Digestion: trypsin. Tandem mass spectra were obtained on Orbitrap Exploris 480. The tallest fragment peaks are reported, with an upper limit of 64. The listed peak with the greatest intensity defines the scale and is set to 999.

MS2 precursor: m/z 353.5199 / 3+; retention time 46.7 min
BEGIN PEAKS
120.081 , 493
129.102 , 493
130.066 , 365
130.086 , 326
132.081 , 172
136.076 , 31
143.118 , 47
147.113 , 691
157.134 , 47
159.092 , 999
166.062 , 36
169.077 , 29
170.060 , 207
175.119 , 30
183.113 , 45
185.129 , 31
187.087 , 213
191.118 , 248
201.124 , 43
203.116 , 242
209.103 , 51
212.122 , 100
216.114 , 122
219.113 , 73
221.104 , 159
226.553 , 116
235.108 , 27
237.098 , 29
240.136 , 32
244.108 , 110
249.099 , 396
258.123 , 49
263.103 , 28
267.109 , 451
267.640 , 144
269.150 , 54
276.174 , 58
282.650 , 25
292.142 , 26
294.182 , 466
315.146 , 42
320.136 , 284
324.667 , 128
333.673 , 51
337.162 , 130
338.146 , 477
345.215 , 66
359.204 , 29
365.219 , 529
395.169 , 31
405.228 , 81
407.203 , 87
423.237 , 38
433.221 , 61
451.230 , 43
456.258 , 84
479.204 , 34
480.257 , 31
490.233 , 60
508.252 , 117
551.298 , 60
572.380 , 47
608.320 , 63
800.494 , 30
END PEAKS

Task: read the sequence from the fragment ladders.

The precursor is at m/z 353.5199, its charge is 3+, and its neutral mass is 1057.538 Da.

y ions, from the C-terminus, starting at water plus a proton (19.018):
y1 147.113: +128.095 = K
y2 294.182: +147.069 = F
y3 365.219: +71.037 = A
y4 551.298: +186.079 = W
y5 608.320: +57.022 = G
Mass difference, last y ion to MH+: 450.23 = residues not identified by this step

b-ion series, N-terminus onward, starting at 1.007 (a proton):
b2 267.109: +266.102 = a gap that could be E + H
b3 338.146: +71.037 = A
b4 451.230: +113.084 = L/I
b5 508.252: +57.022 = G

Putting the steps together: [266.102]ALGWAFK. This is not a full sequence. Read L as L or I.

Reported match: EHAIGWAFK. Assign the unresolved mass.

266.102 = EH (calculated 266.102)
Whole peptide: calculated 1057.535 Da, measured 1057.538.

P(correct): 99%
Identified fragments: 147.113: y1+; 294.182: y2+; 365.219: y3+; 183.113: y3++; 551.298: y4+; 608.320: y5+; 267.109: b2+; 338.146: b3+; 451.230: b4+; 508.252: b5+; 129.102: y1-H2O+; 130.086: y1-NH3+; 267.640: y4-NH3++; 249.099: b2-H2O+; 320.136: b3-H2O+; 433.221: b4-H2O+; 423.237: a4+; 480.257: a5+; 157.134: internal-AI-CO; 185.129: internal-AI; 191.118: internal-AF-CO; 209.103: internal-HA; 216.114: internal-GW-CO; 219.113: internal-AF; 244.108: internal-GW; 258.123: internal-WA; 315.146: internal-GWA; 120.081: imm F; 159.092: imm W